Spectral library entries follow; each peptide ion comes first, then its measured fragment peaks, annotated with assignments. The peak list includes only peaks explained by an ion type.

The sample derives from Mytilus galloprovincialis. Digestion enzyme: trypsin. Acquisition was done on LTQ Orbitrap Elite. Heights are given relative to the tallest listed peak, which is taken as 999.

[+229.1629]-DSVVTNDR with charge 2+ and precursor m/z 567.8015
112.087 112 Imm-R-NH3
158.092 184 y1-NH3
175.119 999 y1
230.170 431 cleaved tag
273.119 106 y2-NH3
290.146 79 y2
345.198 180 b1
387.163 161 y3-NH3
404.187 65 y3
404.234 83 a2
432.229 365 b2
503.302 174 a3
531.298 819 b3
602.370 64 a4
630.368 338 b4
703.372 130 y6
713.407 142 b5-H2O
731.411 159 b5
790.405 838 y7
Match probability: 99%

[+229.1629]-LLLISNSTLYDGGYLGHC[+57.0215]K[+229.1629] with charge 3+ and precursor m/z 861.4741
110.071 284 Imm-H
136.076 490 Imm-Y
167.093 46 GH-CO internal
195.088 72 GH internal
201.124 36 IS internal
202.083 67 SN internal
230.078 56 DGG internal
230.170 569 cleaved tag
315.261 68 a1
343.254 183 b1
376.276 181 y1
428.342 54 a2
456.339 372 b2
536.307 547 y2
541.427 67 a3
569.422 999 b3
654.513 55 a4
673.364 211 y3
682.507 762 b4
730.387 479 y4
751.529 161 b5-H2O
769.538 330 b5
843.471 259 y5
865.572 60 b6-H2O
883.584 220 b6
952.601 128 b7-H2O
970.610 219 b7
1006.534 49 y6
1053.648 292 b8-H2O
1063.554 42 y7
1071.661 267 b8
1120.578 257 y8
1235.603 268 y9
1398.658 127 y10
Match probability: 99%

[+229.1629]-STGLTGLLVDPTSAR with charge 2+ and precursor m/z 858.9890
158.092 21 y1-NH3
171.112 15 GL internal
175.119 100 y1
229.129 15 y2-NH3
230.170 168 cleaved tag
289.206 40 a1
316.163 25 y3-NH3
317.201 74 b1
328.186 16 LVD internal
390.254 20 a2
418.249 32 b2
447.276 17 a3
475.270 89 b3
513.275 38 y5-H2O
514.261 76 y5-NH3
531.287 999 y5
560.359 53 a4
588.355 99 b4
629.287 16 y6-NH3
661.406 15 a5
671.388 15 b5-H2O
689.402 88 b5
746.423 181 b6
972.591 133 b8
1028.572 74 y10
1071.655 64 b9
1129.617 57 y11
1186.683 288 b10
1299.718 52 y13
1400.772 18 y14
Match probability: 99%

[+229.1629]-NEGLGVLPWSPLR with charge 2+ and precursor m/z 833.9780
175.119 374 y1
183.149 117 LP-CO internal
211.144 66 LP internal
230.170 516 cleaved tag
256.144 70 PW-CO internal
284.140 125 PW internal
316.219 100 a1
344.213 167 b1
353.162 84 PWS-H2O internal
368.229 262 y3-NH3
371.172 123 PWS internal
385.256 140 y3
455.261 130 y4-NH3
472.287 66 y4
473.256 178 b2
530.277 244 b3
615.364 99 a4
643.362 173 b4
700.384 557 b5
738.395 312 y6-NH3
755.422 499 y6
771.457 223 a6
799.452 999 b6
868.498 127 y7
912.536 790 b7
967.575 62 y8
1024.593 270 y9
1137.678 73 y10
1194.701 697 y11
1323.737 460 y12
Match probability: 99%